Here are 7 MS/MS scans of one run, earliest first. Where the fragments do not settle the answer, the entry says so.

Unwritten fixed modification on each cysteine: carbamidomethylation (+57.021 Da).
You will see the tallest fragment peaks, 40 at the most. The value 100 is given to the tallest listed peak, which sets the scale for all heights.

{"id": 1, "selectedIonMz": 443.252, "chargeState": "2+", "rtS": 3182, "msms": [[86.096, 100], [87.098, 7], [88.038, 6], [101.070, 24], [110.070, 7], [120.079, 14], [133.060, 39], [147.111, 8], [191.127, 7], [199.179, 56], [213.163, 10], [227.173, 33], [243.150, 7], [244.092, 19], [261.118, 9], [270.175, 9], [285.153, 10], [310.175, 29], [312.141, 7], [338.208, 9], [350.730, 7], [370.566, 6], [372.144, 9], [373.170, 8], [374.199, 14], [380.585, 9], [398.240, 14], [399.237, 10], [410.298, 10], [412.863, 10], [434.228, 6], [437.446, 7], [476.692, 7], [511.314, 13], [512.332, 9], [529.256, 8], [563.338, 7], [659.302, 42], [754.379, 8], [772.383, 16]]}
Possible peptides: unknown

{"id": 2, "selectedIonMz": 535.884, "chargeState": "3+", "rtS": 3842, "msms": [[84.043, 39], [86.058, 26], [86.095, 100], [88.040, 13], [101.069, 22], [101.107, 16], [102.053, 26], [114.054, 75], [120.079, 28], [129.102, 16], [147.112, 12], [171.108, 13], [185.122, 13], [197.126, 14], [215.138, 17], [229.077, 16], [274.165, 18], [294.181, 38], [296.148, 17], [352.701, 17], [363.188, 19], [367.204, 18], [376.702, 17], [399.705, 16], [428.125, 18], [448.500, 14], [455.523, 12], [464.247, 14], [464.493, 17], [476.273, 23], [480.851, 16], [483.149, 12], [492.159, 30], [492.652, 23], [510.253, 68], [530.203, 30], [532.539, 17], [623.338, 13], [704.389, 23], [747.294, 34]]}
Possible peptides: no confident match

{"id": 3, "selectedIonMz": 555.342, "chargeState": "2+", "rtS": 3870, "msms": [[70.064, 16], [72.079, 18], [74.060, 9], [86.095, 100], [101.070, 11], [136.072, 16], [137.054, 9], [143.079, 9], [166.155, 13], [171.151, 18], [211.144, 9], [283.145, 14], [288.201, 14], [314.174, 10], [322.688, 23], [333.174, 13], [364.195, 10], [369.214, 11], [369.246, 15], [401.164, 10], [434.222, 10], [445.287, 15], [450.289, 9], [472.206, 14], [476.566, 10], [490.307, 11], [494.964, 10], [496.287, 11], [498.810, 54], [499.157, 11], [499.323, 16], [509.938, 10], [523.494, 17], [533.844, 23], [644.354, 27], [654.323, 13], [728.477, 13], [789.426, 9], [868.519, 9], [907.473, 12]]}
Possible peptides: unassigned

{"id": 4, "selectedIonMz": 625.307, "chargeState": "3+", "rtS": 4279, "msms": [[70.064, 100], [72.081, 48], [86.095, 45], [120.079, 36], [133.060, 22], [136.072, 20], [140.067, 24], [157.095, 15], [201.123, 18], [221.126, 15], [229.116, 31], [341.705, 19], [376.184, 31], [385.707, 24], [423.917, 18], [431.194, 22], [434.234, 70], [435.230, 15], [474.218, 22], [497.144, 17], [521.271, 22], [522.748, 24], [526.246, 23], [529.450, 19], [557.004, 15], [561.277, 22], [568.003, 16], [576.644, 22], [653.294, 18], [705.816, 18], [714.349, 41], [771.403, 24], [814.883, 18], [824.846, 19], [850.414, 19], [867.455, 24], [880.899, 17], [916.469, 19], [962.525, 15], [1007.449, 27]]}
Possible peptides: unknown

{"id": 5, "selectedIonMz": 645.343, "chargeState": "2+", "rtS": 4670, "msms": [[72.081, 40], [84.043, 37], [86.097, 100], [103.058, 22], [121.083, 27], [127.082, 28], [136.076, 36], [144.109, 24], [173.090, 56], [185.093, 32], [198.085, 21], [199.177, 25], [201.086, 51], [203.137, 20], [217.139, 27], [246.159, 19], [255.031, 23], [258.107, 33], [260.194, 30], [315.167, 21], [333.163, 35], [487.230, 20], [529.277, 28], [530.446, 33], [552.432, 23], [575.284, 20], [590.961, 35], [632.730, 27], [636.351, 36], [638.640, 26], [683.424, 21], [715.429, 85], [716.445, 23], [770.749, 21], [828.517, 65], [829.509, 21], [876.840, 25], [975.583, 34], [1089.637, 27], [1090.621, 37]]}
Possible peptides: none found

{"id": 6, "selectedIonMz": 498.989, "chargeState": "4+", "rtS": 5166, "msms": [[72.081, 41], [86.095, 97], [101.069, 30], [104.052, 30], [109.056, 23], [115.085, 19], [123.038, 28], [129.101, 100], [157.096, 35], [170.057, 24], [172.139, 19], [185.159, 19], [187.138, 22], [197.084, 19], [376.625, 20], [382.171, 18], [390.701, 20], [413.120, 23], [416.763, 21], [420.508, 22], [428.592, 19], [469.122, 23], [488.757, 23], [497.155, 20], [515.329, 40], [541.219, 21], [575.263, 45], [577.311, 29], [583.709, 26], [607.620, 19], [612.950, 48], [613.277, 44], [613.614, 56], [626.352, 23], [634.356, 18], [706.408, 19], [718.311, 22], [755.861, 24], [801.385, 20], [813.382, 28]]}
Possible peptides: none found

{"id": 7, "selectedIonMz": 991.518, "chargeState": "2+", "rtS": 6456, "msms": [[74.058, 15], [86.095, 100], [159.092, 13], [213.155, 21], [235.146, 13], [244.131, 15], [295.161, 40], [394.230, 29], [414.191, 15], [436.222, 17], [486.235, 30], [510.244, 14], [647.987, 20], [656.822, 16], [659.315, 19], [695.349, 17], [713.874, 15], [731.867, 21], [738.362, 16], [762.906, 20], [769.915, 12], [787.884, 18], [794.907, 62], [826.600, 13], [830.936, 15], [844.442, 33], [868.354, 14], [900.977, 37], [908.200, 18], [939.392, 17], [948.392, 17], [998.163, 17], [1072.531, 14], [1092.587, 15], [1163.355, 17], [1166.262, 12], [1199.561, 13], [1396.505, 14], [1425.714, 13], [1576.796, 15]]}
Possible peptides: none found

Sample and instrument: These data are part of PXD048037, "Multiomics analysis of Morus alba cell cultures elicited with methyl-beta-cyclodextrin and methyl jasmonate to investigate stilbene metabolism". Organism(s): Morus alba. Sample conditions: material: suspension culture cells; extract: total protein, phenol extraction, tryptic digest. Protease: trypsin. Fragmentation: CID; instrument: 6550 iFunnel Q-TOF LC/MS.